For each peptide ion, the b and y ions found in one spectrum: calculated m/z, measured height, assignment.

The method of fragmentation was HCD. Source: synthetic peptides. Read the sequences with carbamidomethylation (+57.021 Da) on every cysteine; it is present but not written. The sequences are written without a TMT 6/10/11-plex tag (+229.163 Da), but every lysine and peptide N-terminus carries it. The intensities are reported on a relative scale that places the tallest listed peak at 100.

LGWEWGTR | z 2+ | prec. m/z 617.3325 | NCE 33
175.119	53	y1
276.167	4	y2
333.188	8	y3
343.254	41	b1
400.276	19	b2
519.267	83	y4
586.355	23	b3
648.310	6	y5
715.398	100	b4
834.389	6	y6
891.411	40	y7
901.477	15	b5
958.498	18	b6
1059.546	14	b7

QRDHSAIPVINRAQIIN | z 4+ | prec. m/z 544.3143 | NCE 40
133.061	100	y1
246.145	9	y2
257.669	3	b2++
315.182	36	b3++
383.712	9	b4++
427.228	29	b5++
462.746	99	b6++
514.330	3	b2
519.288	94	b7++
539.644	16	b12+++
563.323	20	b13+++
567.815	14	b8++
569.341	10	y10++
606.010	84	b14+++
606.343	90	y16+++
617.349	25	b9++
629.357	13	b3
643.704	11	b15+++
673.891	10	b10++
730.912	5	b11++
828.469	4	y7
844.481	5	b13++
908.511	15	b14++
909.011	20	y16++
924.485	9	b6
1037.569	10	b7

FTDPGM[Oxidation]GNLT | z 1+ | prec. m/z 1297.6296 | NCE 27
377.239	4	b1
478.286	5	b2
593.313	100	b3
690.366	2	b4
705.324	23	y7
747.387	3	b5
820.351	2	y8
894.423	6	b6
921.398	2	y9
951.444	2	b7
1065.487	7	b8
1178.571	14	b9

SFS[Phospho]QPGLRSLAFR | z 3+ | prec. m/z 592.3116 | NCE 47
175.119	100	y1
253.658	2	y4++
317.202	47	b1
322.187	14	y2
375.224	3	y6++
393.224	16	y3
431.767	2	y7++
460.277	2	y8++
464.271	23	b2
506.309	12	y4
508.804	14	y9++
572.833	8	y10++
593.341	33	y5
1016.600	1	y9

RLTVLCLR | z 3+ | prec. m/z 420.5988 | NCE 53
175.119	100	y1
193.639	51	b1++
250.181	2	b2++
288.203	18	y2
300.705	21	b3++
350.239	6	b4++
386.271	15	b1
448.234	23	y3
499.355	5	b2
561.318	13	y4
600.403	14	b3
660.386	4	y5
699.471	4	b4
761.434	2	y6